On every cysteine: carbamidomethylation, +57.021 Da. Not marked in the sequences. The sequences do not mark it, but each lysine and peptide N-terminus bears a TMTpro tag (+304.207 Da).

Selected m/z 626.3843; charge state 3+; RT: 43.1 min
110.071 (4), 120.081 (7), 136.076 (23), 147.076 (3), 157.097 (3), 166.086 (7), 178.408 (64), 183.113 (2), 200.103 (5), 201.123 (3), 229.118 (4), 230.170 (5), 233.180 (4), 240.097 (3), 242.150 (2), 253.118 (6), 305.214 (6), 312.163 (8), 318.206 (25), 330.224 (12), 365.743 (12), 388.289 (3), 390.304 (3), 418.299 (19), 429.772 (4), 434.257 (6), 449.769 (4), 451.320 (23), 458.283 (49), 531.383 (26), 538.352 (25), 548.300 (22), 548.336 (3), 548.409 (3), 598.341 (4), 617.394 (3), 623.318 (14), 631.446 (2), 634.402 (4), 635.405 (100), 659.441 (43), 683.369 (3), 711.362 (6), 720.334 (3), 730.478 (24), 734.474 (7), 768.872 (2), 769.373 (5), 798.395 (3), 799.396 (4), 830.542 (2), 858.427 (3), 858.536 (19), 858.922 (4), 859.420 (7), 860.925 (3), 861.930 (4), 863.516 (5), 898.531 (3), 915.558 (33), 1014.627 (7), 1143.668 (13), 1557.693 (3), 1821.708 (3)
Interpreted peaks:
ion	m/z
y(1) +K	451.320
y(2) +S	538.352
y(3) +P	635.405
y(3)++	318.206
y(4) +V	734.474
y(5) +E	863.516
b(1) +L	418.299
b(2) +L	531.383
b(3) +Q	659.441
b(4) +A	730.478
b(5) +Q	858.536
b(6) +G	915.558
b(7) +V	1014.627
b(8) +E	1143.668
y(3)-H2O	617.394
b(6)-NH3	898.531
a(1)	390.304
a(3)	631.446
a(5)	830.542
GV internal	157.097
QA internal	200.103
VE-CO internal	201.123
VE internal	229.118
LQ internal	242.150
tag ion	305.214
Putative peptide: LLQAQGVEVPSK (0.99)
Modifications: only the fixed ones | Molecular formula: C72[13C]14H147N17[15N]4O24 | Matched intensity: 55% | Bonds covered: 11 of 11 | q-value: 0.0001 | Protein match: Eukaryotic translation initiation factor 5B (EIF5B, O60841) | Species: Homo sapiens | Measured neutral mass: 1876.131 Da | Order taken from the database: none

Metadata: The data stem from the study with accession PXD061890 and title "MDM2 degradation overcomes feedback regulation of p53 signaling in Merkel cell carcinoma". organism=Homo sapiens. The protease here was trypsin. Instrument: Orbitrap Fusion Lumos; fragmentation: HCD.